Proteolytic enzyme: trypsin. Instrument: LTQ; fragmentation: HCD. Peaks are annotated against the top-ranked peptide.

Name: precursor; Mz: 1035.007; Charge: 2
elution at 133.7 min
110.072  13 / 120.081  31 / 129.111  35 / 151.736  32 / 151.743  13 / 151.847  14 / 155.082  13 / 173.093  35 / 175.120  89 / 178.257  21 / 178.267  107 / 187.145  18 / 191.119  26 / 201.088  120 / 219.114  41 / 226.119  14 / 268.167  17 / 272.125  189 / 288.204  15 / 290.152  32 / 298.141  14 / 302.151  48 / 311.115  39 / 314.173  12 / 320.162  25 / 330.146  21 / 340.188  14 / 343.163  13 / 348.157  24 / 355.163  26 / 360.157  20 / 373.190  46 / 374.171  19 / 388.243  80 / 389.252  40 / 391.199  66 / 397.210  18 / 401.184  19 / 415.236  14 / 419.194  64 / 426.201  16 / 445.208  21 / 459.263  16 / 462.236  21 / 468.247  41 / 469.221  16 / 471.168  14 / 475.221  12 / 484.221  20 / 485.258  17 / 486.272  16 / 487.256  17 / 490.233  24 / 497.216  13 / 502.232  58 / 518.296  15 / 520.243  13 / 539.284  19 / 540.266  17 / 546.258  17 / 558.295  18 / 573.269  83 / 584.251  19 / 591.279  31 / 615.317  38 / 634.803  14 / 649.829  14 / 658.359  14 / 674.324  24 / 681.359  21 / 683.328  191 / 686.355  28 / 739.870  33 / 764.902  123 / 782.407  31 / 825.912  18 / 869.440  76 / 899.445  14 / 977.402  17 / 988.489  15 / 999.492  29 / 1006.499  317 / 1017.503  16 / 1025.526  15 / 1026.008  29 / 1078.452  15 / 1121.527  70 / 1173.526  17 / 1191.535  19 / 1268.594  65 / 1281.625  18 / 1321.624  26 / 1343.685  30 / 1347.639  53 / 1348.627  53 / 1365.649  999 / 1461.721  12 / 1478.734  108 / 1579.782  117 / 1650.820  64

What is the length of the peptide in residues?
Residue count: 18.

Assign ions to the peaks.
y1 +R 175.12, y2 +I 288.20, y3 +T 389.25, y4 +E 518.30, y5 +Y 681.36, y6 +T 782.41, y7 +S 869.44, y8 +H 1006.50, y9 +D 1121.53, y10 +F 1268.59, y10(2+) 634.80, y11 +P 1365.65, y11(2+) 683.33, y12 +L 1478.73, y12(2+) 739.87, y13 +T 1579.78, y14 +A 1650.82, y14(2+) 825.91, y15(2+) +F 899.45, y17(2+) +EA 999.49, b2 +AE 201.09, b3 +A 272.13, b4 +F 419.19, b5 +A 490.23, b6 +T 591.28, y8-18 988.49, y11-18 1347.64, y11-17 1348.63, y11-18(2+) 674.32, b4-18 401.18, b6-18 573.27, b7-18 686.36, a2 173.09, a4 391.20, a5 462.24, precursor-18(2+) 1026.01, int. AF-28 191.12, int. AF 219.11, int. AFA 290.15, int. FAT-18 302.15, int. FAT 320.16, int. EAF-18 330.15, int. EAF 348.16, int. PFD 360.16, int. TLPF 459.26, int. PFDH 497.22, int. PFDHS 584.25, imm H 110.07, imm F 120.08

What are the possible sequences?
AEAFATLPFDHSTYETIR
Estimated confidence: 0.99
Competing matches: nothing close